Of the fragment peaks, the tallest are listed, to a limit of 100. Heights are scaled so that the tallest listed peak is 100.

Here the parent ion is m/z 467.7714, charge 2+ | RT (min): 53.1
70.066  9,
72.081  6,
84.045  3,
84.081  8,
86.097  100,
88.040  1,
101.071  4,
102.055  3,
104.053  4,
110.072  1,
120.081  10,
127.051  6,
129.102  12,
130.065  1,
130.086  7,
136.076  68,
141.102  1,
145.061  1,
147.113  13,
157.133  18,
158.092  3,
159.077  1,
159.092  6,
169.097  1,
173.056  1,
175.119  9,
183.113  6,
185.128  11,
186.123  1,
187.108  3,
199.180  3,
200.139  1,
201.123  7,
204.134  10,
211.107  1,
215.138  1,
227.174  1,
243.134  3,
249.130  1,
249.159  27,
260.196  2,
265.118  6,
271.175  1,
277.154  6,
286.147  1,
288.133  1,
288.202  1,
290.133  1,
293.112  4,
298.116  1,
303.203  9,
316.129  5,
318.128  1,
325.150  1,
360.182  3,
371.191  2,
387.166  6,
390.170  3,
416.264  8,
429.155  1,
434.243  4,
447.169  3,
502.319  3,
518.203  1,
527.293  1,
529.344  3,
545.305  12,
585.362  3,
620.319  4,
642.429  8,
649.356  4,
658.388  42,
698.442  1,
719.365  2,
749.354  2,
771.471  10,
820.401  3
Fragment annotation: y(1) 175.119, y(2) 288.202, y(3) 416.264, y(4) 545.305, y(5) 658.388, y(6) 771.471, b(2) 277.154, y(1)-NH3 158.092, y(2)-NH3 271.175, y(4)-H2O 527.293, a(2) 249.159, int. LL-CO 199.180, int. LE-CO 215.138, int. LL 227.174, int. LE 243.134, int. LEQ 371.191, imm. E-H2O 84.045, imm. L/I 86.097, imm. Q 101.071, imm. E 102.055, imm. Y 136.076
Candidate: YLLEQIR - very high
Modified residues: none
Chemical formula: C43H71N11O12
Theoretical neutral mass: 933.5284 Da
Error: -0.1 ppm
Matched intensity: 57%
From protein: 6-phosphogluconate dehydrogenase, decarboxylating (DPMN_119591, A0A9D4GMA0)
Protein positions: 250-256
Organism: Dreissena polymorpha
Order taken from the database: none
Probable co-eluting peptide: LAEWMVGK, charge 2, m/z 467.25; its peaks: y(1) 147.113, b(2) 185.128, y(2) 204.134, y(3) 303.203, y(4) 434.243, y(5) 620.319, y(7) 820.401

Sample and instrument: The biological material was derived from Dreissena polymorpha. enzyme=trypsin. The instrument used was Q Exactive.